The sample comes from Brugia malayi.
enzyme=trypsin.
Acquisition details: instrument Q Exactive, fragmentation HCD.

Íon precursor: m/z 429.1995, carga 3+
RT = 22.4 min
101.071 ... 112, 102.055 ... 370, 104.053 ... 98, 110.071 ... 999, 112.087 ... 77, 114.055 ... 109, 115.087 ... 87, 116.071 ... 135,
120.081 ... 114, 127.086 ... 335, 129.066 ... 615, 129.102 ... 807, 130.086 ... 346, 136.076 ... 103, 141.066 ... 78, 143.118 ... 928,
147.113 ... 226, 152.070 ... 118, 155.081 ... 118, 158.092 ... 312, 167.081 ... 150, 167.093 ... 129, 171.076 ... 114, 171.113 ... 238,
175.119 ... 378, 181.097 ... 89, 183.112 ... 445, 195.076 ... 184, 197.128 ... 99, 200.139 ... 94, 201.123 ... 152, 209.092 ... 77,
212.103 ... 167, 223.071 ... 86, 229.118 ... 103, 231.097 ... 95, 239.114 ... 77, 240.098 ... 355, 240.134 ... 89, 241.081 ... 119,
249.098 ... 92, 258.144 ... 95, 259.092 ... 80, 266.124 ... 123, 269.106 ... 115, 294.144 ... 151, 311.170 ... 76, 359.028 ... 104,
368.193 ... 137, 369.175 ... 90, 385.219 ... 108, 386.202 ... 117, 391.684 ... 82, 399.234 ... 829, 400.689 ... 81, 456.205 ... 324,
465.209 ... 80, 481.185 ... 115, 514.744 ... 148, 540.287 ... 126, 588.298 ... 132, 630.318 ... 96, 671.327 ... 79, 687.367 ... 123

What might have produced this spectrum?
EQVEEMHQQK
Reliability: confident, 99%
Other contenders: none

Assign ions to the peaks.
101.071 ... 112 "immonium Q", 102.055 ... 370 "a1", 104.053 ... 98 "immonium M", 110.071 ... 999 "immonium H", 112.087 ... 77 "unassigned", 114.055 ... 109 "unassigned", 115.087 ... 87 "unassigned", 116.071 ... 135 "unassigned",
120.081 ... 114 "unassigned", 127.086 ... 335 "unassigned", 129.066 ... 615 "unassigned", 129.102 ... 807 "y1-H2O", 130.086 ... 346 "y1-NH3", 136.076 ... 103 "unassigned", 141.066 ... 78 "unassigned", 143.118 ... 928 "unassigned",
147.113 ... 226 "y1", 152.070 ... 118 "unassigned", 155.081 ... 118 "unassigned", 158.092 ... 312 "unassigned", 167.081 ... 150 "unassigned", 167.093 ... 129 "unassigned", 171.076 ... 114 "unassigned", 171.113 ... 238 "unassigned",
175.119 ... 378 "unassigned", 181.097 ... 89 "unassigned", 183.112 ... 445 "unassigned", 195.076 ... 184 "unassigned", 197.128 ... 99 "unassigned", 200.139 ... 94 "unassigned", 201.123 ... 152 "unassigned", 209.092 ... 77 "unassigned",
212.103 ... 167 "unassigned", 223.071 ... 86 "unassigned", 229.118 ... 103 "unassigned", 231.097 ... 95 "unassigned", 239.114 ... 77 "unassigned", 240.098 ... 355 "b2-H2O", 240.134 ... 89 "unassigned", 241.081 ... 119 "b2-NH3",
249.098 ... 92 "unassigned", 258.144 ... 95 "y2-NH3", 259.092 ... 80 "unassigned", 266.124 ... 123 "unassigned", 269.106 ... 115 "unassigned", 294.144 ... 151 "unassigned", 311.170 ... 76 "unassigned", 359.028 ... 104 "unassigned",
368.193 ... 137 "unassigned", 369.175 ... 90 "unassigned", 385.219 ... 108 "y3-H2O", 386.202 ... 117 "y3-NH3", 391.684 ... 82 "y6-H2O++", 399.234 ... 829 "unassigned", 400.689 ... 81 "y6++", 456.205 ... 324 "y7-H2O++",
465.209 ... 80 "y7++", 481.185 ... 115 "unassigned", 514.744 ... 148 "y8++", 540.287 ... 126 "y4", 588.298 ... 132 "unassigned", 630.318 ... 96 "unassigned", 671.327 ... 79 "y5", 687.367 ... 123 "unassigned"

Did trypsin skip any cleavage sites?
It has none.

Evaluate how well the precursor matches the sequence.
The error is -0.1 ppm relative to the theoretical m/z of 429.1996.

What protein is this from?
Protein dpy-30 homolog (bma-dpy-30, A0A0J9XYF2), residues 19 to 28.

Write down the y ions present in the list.
y1, y4, y5, y6, y7 and y8.